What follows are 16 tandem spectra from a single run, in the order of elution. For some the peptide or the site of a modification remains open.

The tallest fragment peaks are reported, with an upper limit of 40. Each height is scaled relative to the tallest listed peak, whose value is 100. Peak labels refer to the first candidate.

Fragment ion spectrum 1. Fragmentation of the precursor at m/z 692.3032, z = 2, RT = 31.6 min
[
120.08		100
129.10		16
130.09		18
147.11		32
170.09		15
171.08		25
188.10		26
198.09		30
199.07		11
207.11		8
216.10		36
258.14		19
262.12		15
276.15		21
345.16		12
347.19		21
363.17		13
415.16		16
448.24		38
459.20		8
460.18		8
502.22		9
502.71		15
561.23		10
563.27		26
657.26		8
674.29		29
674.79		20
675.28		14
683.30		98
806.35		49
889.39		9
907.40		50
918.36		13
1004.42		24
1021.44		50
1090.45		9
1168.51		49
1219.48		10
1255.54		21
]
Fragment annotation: y(1) +K (147.11) | y(2) +E (276.15) | y(3) +A (347.19) | y(4) +T (448.24) | y(5) +D (563.27) | y(7) +NE (806.35) | y(8) +T (907.40) | y(9) +N (1021.44) | y(10) +F (1168.51) | y(11) +S (1255.54) | b(2) +QS (216.10) | b(3) +F (363.17) | y(1)-H2O (129.10) | y(1)-NH3 (130.09) | y(2)-H2O (258.14) | y(8)-H2O (889.39) | y(9)-NH3 (1004.42) | y(9)-H2O^2 (502.22) | y(9)-NH3^2 (502.71) | b(2)-H2O (198.09) | b(2)-NH3 (199.07) | b(3)-H2O (345.16) | b(4)-H2O (459.20) | b(4)-NH3 (460.18) | b(5)-NH3 (561.23) | b(6)-H2O (674.29) | b(8)-H2O (918.36) | b(10)-H2O (1090.45) | b(11)-H2O (1219.48) | a(2) (188.10) | precursor-H2O^2 (683.30) | internal FN (262.12) | Imm-F (120.08)
ID: QSFNTNEDTAEK (firm, 99%)

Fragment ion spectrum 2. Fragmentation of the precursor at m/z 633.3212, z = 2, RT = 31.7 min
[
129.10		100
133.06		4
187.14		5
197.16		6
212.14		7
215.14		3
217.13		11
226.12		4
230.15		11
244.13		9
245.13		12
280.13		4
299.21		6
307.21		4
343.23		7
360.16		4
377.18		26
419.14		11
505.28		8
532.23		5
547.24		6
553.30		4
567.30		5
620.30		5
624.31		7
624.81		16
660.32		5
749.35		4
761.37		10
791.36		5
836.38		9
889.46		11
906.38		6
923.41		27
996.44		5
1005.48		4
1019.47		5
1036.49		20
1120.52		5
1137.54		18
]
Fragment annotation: y(1) +N (133.06) | y(2) +F (280.13) | y(3) +P (377.18) | y(4) +K (505.28) | y(5) +D (620.30) | y(6) +E (749.35) | y(7) +S (836.38) | y(8) +S (923.41) | y(9) +I (1036.49) | y(10) +T (1137.54) | b(2) +KT (230.15) | b(3) +I (343.23) | b(7) (761.37) | b(8) +K (889.46) | b(10)^2 +PF (567.30) | y(3)-NH3 (360.16) | y(8)-NH3 (906.38) | y(9)-NH3 (1019.47) | y(10)-NH3 (1120.52) | b(2)-H2O (212.14) | precursor-H2O^2 (624.31) | precursor-NH3^2 (624.81) | internal TI-CO (187.14) | internal TI (215.14) | internal PF-CO (217.13) | internal DK (244.13) | internal PF (245.13) | internal SSED (419.14)
ID: KTISSEDKPFN (firm, 99%)

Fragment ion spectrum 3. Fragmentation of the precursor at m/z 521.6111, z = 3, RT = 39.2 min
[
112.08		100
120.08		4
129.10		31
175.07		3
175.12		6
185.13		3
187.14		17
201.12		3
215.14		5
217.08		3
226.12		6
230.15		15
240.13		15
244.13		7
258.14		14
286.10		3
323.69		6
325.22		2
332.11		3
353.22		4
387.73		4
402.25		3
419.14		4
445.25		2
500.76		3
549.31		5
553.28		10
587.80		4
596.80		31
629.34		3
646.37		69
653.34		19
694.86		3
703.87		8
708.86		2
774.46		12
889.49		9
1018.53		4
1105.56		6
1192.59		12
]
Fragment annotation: y(1) +R (175.12) | y(3) +NL (402.25) | y(4) +F (549.31) | y(5) +P (646.37) | y(5)^2 (323.69) | y(6) +K (774.46) | y(6)^2 (387.73) | y(7) +D (889.49) | y(7)^2 (445.25) | y(8) +E (1018.53) | y(9) +S (1105.56) | y(9)^2 (553.28) | y(10) +S (1192.59) | y(10)^2 (596.80) | y(11)^2 +I (653.34) | y(12)^2 +T (703.87) | b(2) +K(fo)T (258.14) | b(12)^2 (694.86) | y(5)-NH3 (629.34) | y(8)-H2O^2 (500.76) | y(10)-H2O^2 (587.80) | b(2)-H2O (240.13) | b(3)-H2O (353.22) | a(1) (129.10) | a(2) (230.15) | internal SS (175.07) | internal TI-CO (187.14) | internal IS (201.12) | internal TI (215.14) | internal SE (217.08) | internal DK (244.13) | internal SED (332.11) | internal SSED (419.14) | Imm-F (120.08)
ID: K(fo)TISSEDKPFNLR (good, 85%)

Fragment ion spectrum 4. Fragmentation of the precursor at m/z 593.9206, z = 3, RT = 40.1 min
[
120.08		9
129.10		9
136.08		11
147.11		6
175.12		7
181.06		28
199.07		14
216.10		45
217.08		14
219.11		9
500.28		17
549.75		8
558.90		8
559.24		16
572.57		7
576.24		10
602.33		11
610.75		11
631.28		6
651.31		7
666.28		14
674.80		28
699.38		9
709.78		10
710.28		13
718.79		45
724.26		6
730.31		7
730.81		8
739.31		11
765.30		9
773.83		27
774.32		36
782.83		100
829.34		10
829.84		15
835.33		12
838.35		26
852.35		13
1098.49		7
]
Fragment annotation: y(1) +K (147.11) | y(4) +PQQ (500.28) | y(6) +AQ (699.38) | y(7) +D(ca) (852.35) | y(9) +FV (1098.49) | y(9)^2 (549.75) | y(10)^2 +Y (631.28) | y(11)^2 +S (674.80) | y(12)^2 +E (739.31) | y(13)^2 +S (782.83) | b(2) +SQ (216.10) | b(7) (829.34) | y(1)-H2O (129.10) | y(7)-NH3 (835.33) | y(11)-NH3^2 (666.28) | y(12)-H2O^2 (730.31) | y(12)-NH3^2 (730.81) | y(13)-H2O^2 (773.83) | y(13)-NH3^2 (774.32) | y(14)-NH3^2 (838.35) | b(2)-NH3 (199.07) | internal SE (217.08) | Imm-F (120.08) | Imm-Y (136.08)
ID: SQSESYFVDAQPQQK, carrying a calcium ion in place of two protons (+37.947 Da) at an undetermined site (good, 90%)

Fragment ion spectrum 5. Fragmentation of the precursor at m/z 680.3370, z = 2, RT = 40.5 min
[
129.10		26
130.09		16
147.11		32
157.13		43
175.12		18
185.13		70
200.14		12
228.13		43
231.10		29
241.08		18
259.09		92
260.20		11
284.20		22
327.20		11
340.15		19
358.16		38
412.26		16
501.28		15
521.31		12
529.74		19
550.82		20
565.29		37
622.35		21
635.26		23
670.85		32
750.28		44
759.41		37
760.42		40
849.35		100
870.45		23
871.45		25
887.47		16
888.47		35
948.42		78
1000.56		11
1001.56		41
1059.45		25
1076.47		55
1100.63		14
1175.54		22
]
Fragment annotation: y(1) +R (175.12) | y(5) (635.26) | y(6) +N(deam) (750.28) | y(7) +V (849.35) | y(8) +V (948.42) | y(9) +Q (1076.47) | y(10) +V (1175.54) | b(2) +AL (185.13) | b(3) +V (284.20) | b(4) +Q (412.26) | y(9)-NH3 (1059.45) | y(9)-H2O^2 (529.74) | a(2) (157.13) | internal VQ-CO (200.14) | internal VQ (228.13) | internal VQV (327.20)
ID: ALVQVVN(deam)C(cam)NGER (good, 90%) / ALVQVVNC(cam)N(deam)GER (speculative, 10%)

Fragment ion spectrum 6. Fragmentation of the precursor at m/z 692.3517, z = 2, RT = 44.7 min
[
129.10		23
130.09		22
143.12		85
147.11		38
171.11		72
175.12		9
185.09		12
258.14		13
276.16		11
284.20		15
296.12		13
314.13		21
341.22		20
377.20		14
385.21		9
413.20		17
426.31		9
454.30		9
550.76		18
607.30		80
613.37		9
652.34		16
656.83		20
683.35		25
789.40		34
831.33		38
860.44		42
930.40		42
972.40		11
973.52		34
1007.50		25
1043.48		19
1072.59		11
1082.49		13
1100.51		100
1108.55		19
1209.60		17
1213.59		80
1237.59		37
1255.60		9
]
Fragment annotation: y(1) +K (147.11) | y(2) +E (276.16) | y(3) +T (377.20) | y(7) (831.33) | y(8) +V (930.40) | y(9) +L (1043.48) | y(10) +G (1100.51) | y(10)^2 (550.76) | y(11) +L (1213.59) | y(11)^2 (607.30) | y(12)^2 +V (656.83) | b(2) +AV (171.11) | b(3) +L (284.20) | b(4) +G (341.22) | b(5) +L (454.30) | b(10) (1007.50) | b(11) +T (1108.55) | b(12) +E (1237.59) | y(1)-H2O (129.10) | y(1)-NH3 (130.09) | y(2)-H2O (258.14) | y(10)-H2O (1082.49) | a(2) (143.12) | a(5) (426.31) | a(12) (1209.60) | precursor-H2O^2 (683.35)
ID: AVLGLVSESETEK and a sodium ion in place of a proton (+21.982 Da), position not fixed by the fragments (good, 90%)

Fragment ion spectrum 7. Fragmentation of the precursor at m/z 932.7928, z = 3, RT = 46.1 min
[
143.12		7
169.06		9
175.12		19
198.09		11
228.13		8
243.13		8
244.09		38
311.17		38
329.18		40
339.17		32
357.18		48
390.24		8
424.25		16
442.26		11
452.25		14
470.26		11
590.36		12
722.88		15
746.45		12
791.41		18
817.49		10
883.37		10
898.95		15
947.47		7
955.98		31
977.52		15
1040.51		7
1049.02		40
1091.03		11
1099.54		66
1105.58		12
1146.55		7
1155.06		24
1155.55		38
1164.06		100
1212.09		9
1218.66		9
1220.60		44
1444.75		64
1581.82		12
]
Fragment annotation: y(1) +R (175.12) | y(3) +SK (390.24) | y(5) +TV (590.36) | y(7) +GV (746.45) | y(8) +A (817.49) | y(9) +C(cam) (977.52) | y(10) +Q (1105.58) | y(11) +L (1218.66) | y(13) +PE (1444.75) | y(13)^2 (722.88) | y(14) +H (1581.82) | y(14)^2 (791.41) | y(16)^2 +SQ (898.95) | y(17)^2 +N (955.98) | y(18)^2 +W (1049.02) | y(19)^2 +T (1099.54) | y(20)^2 +E (1164.06) | y(21)^2 +I (1220.60) | b(3) +EGG (244.09) | b(4) +L (357.18) | b(5) +I (470.26) | y(17)-NH3^2 (947.47) | y(18)-NH3^2 (1040.51) | y(19)-NH3^2 (1091.03) | y(20)-H2O^2 (1155.06) | y(20)-NH3^2 (1155.55) | y(21)-NH3^2 (1212.09) | b(2)-H2O (169.06) | b(4)-H2O (339.17) | b(5)-H2O (452.25) | a(4) (329.18) | a(5) (442.26) | internal GGL (228.13) | internal IE (243.13)
ID: EGGLIETWNSQHPELQC(cam)AGVTVSKR (firm, 99%)

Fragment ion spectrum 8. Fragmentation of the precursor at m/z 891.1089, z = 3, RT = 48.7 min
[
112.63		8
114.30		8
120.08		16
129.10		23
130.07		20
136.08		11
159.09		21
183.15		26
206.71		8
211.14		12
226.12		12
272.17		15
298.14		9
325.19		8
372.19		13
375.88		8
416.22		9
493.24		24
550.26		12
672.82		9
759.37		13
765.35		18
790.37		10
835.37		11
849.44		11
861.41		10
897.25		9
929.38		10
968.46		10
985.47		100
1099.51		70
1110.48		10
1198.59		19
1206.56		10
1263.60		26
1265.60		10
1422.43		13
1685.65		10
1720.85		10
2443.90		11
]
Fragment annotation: y(2) +PR (272.17) | y(4) +GS (416.22) | y(7) +SQQ (759.37) | y(9) +PE (985.47) | y(9)^2 (493.24) | y(10) +N (1099.51) | y(10)^2 (550.26) | y(11) +V (1198.59) | b(7) (849.44) | b(10) +GNW (1206.56) | b(11) +G (1263.60) | y(9)-NH3 (968.46) | b(3)-H2O (298.14) | internal PL-CO (183.15) | internal PL (211.14) | Imm-Y (136.08) | Imm-W (159.09)
ID: VSELKYEGNWGPLVNPESQQGSPR (good, 90%)
Source protein: Glycinin G4 (GY4, P02858)

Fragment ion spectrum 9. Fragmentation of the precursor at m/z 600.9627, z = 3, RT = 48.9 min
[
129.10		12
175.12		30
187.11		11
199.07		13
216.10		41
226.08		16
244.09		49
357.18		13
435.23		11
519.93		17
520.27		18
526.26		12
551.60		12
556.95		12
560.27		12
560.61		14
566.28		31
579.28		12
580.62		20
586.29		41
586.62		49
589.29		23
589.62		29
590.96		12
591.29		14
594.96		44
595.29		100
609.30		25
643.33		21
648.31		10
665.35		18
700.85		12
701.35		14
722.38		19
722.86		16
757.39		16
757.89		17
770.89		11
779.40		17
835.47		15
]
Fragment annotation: y(1) +R (175.12) | y(3) +PY (435.23) | y(5) +SS (609.30) | y(6) +I (722.38) | y(7) +I (835.47) | y(13)^2 (722.86) | y(14)^2 +L (779.40) | y(14)^3 (519.93) | b(2) +NE (244.09) | b(3) +L (357.18) | y(5)-H2O (591.29) | y(14)-NH3^2 (770.89) | b(2)-H2O (226.08) | a(2) (216.10) | precursor-H2O^3 (594.96) | precursor-NH3^3 (595.29) | y(14)^3 M+1 (520.27)
ID: NELDKGIGTIISSPYR + a calcium ion in place of two protons (+37.947 Da) (site open) (tentative, 40%)

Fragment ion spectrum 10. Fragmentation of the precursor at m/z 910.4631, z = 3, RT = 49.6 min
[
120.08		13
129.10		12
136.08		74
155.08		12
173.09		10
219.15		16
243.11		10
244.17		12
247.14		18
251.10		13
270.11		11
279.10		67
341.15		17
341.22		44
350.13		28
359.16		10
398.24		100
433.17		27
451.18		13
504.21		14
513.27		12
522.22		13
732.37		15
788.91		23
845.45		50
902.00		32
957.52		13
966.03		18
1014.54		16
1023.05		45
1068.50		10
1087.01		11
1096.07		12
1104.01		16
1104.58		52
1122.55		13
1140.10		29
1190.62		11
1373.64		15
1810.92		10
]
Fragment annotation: y(2) +PK (244.17) | y(3) +P (341.22) | y(4) +G (398.24) | y(5) +N(deam) (513.27) | y(11) (1122.55) | y(14)^2 +NAR (732.37) | y(15)^2 +L (788.91) | y(16)^2 +I (845.45) | y(17)^2 +I (902.00) | y(18)^2 +Q (966.03) | y(19)^2 +N (1023.05) | y(20)^2 +Y (1104.58) | y(21)^2 +A (1140.10) | y(22)^2 +T (1190.62) | b(2) +YD (279.10) | b(3) +A (350.13) | b(4) +T (451.18) | b(5) +A (522.22) | y(1)-H2O (129.10) | y(18)-NH3^2 (957.52) | y(19)-NH3^2 (1014.54) | y(20)-NH3^2 (1096.07) | b(4)-H2O (433.17) | b(5)-H2O (504.21) | a(2) (251.10) | internal GP (155.08) | internal AT (173.09) | internal NQ (243.11) | internal N(deam)GP (270.11) | internal DATA (359.16) | Imm-Y (136.08)
ID: YDATAYNQIILNARPQGVNNN(deam)GPPK (good, 90%)

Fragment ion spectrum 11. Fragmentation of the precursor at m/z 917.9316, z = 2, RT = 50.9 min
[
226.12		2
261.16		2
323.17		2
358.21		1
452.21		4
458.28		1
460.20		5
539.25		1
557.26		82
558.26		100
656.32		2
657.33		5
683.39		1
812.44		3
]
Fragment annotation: y(2) +NK (261.16)
ID: IESEGGFIETWNPNNK (speculative, 30%)

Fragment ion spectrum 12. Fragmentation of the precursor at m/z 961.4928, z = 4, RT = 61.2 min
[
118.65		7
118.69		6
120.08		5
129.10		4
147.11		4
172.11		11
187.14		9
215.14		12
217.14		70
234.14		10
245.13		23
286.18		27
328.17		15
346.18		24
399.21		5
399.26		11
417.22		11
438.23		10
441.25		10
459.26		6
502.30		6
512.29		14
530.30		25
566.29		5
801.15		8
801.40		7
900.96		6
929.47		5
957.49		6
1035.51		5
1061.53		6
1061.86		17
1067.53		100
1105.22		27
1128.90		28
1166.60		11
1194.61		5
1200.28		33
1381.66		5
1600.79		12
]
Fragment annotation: y(1) +K (147.11) | y(2) +S (234.14) | y(4) +GF (438.23) | y(5) +Q (566.29) | y(8) +SYL (929.47) | y(24)^2 (1381.66) | y(28)^2 (1600.79) | y(28)^3 (1067.53) | y(29)^3 +I (1105.22) | y(30)^3 +A (1128.90) | y(31)^3 +L (1166.60) | y(32)^3 +T (1200.28) | b(2) +MI (245.13) | b(3) +T (346.18) | b(4) +L (459.26) | b(5) +A (530.30) | y(1)-H2O (129.10) | b(3)-H2O (328.17) | b(4)-H2O (441.25) | b(5)-H2O (512.29) | a(2) (217.14) | a(5) (502.30) | internal IT-CO (187.14) | internal IT (215.14) | internal TLA (286.18) | internal ITLA (399.26) | Imm-F (120.08)
ID: MITLAIPVNKPGRFESFFLSSTQAQQSYLQGFSK plus a sodium ion in place of a proton (+21.982 Da), site not determined (tentative, 40%)

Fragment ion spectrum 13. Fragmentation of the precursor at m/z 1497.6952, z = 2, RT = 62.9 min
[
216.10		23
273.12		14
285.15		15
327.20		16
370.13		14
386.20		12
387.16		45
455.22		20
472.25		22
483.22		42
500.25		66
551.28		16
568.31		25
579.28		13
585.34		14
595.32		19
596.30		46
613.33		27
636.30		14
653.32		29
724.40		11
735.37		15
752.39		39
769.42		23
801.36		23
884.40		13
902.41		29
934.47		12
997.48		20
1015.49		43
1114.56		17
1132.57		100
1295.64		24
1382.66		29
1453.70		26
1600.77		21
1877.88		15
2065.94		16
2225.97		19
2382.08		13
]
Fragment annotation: y(8) (934.47) | y(10) +PT (1132.57) | y(11) +Y (1295.64) | y(12) +S (1382.66) | y(13) +A (1453.70) | y(14) +F (1600.77) | y(16) +NY (1877.88) | y(18) +GM (2065.94) | y(19) +C(cam) (2225.97) | y(21) +GV (2382.08) | b(2) +NT (216.10) | b(3) +G (273.12) | b(4) +N (387.16) | b(5) +L (500.25) | b(6) +L (613.33) | b(8) +GV (769.42) | y(10)-H2O (1114.56) | b(4)-NH3 (370.13) | b(5)-NH3 (483.22) | b(6)-H2O (595.32) | b(6)-NH3 (596.30) | b(7)-NH3 (653.32) | b(8)-NH3 (752.39) | a(5) (472.25) | a(6) (585.34) | internal GNL (285.15) | internal PTK (327.20) | internal TGNL (386.20)
ID: NTGNLLGVC(cam)GMNYFASYPTKEESETLV (firm, 99%)

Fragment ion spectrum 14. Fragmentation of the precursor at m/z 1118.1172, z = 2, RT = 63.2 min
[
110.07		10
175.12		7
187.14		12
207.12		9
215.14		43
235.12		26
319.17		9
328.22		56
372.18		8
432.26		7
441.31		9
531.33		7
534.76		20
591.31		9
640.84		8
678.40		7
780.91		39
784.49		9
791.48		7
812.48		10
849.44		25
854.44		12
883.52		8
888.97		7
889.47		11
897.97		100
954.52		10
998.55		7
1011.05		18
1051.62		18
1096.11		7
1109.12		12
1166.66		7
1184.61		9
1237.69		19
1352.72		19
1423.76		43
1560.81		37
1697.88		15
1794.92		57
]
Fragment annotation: y(1) +R (175.12) | y(3) +SG (319.17) | y(4) +L (432.26) | y(5) +V (531.33) | y(6) +F (678.40) | y(7) +L (791.48) | y(9) +FL (1051.62) | y(10) +D (1166.66) | y(11) +A (1237.69) | y(12) +D (1352.72) | y(13) +A (1423.76) | y(14) +H (1560.81) | y(14)^2 (780.91) | y(15) +H (1697.88) | y(15)^2 (849.44) | y(16) +P (1794.92) | y(16)^2 (897.97) | y(17)^2 +L (954.52) | y(18)^2 +L (1011.05) | b(2) +TI (215.14) | b(3) +L (328.22) | b(4) +L (441.31) | b(7) +PHH (812.48) | b(8) +A (883.52) | b(9) +D (998.55) | b(11) +AD (1184.61) | y(16)-H2O^2 (888.97) | y(16)-NH3^2 (889.47) | a(2) (187.14) | a(7) (784.49) | precursor-H2O^2 (1109.12) | internal PH-CO (207.12) | internal PH (235.12) | internal PHH (372.18) | Imm-H (110.07)
ID: TILLPHHADADFLLFVLSGR (firm, 99%)

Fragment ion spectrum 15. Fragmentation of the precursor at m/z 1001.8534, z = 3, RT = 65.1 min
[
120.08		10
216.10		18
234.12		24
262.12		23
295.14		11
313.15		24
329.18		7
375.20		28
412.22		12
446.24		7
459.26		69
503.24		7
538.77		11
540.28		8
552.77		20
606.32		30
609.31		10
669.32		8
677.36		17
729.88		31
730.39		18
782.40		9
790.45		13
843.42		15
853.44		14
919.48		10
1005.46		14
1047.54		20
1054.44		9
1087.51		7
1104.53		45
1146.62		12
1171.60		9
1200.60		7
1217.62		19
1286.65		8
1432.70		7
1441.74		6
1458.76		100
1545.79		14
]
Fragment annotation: y(5) (459.26) | y(6) +F (606.32) | y(7) +A (677.36) | y(8) +L (790.45) | y(9) +E (919.48) | y(10) +Q (1047.54) | y(11) +V (1146.62) | y(14) +PSQ (1458.76) | y(14)^2 (729.88) | b(2) +NF (262.12) | b(3) +L (375.20) | b(4) +A (446.24) | b(9) (1005.46) | b(9)^2 (503.24) | b(10) +V (1104.53) | b(10)^2 (552.77) | b(11) +I (1217.62) | b(11)^2 (609.31) | b(13) +SQ (1432.70) | b(14) +I (1545.79) | y(14)-NH3 (1441.74) | b(10)-NH3 (1087.51) | a(2) (234.12) | internal SQ (216.10) | internal PSQ-H2O (295.14) | internal PSQ (313.15) | internal ISQ (329.18) | internal PSQV (412.22) | internal PSQVQ (540.28) | internal PSQVQE (669.32) | Imm-F (120.08)
ID: NFLAGSK(cm)DNVISQIPSQVQELAFPGSAK (fair, 70%)

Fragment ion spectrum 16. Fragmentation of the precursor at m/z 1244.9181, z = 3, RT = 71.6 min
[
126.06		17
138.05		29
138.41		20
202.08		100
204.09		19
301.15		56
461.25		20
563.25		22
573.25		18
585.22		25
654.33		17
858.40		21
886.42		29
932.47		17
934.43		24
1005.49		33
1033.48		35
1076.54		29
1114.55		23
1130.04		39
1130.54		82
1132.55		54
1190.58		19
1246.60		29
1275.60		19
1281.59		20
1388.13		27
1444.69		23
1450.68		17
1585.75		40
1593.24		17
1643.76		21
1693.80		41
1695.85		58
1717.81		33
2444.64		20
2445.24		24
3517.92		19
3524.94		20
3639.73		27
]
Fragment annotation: y(4) (461.25) | y(10) (1005.49) | y(11) +A (1076.54) | y(12) +N (1190.58) | y(17) (1693.80) | y(22)^2 (1130.04) | y(30)^2 (1585.75) | b(2) +SN (202.08) | b(3) +V (301.15) | b(5) +FD (563.25) | y(22)^2 M+1 (1130.54)
ID: SNVFDPVSLDVWDPLEGFPFSTANAGESSAIANTR and a sodium ion in place of a proton (+21.982 Da), position not fixed by the fragments (tentative, 40%)

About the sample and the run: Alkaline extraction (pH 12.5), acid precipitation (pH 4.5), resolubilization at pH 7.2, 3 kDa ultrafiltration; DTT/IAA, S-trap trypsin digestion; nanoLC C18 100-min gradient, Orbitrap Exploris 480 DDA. Sample conditions: organism: Glycine max; material: soybean protein isolate; extract: alkaline extraction, acid precipitation, soluble at pH 7.2, ultrafiltration 3 kDa. Proteins were digested with trypsin. Spectra from Orbitrap Exploris 480, fragmentation method HCD.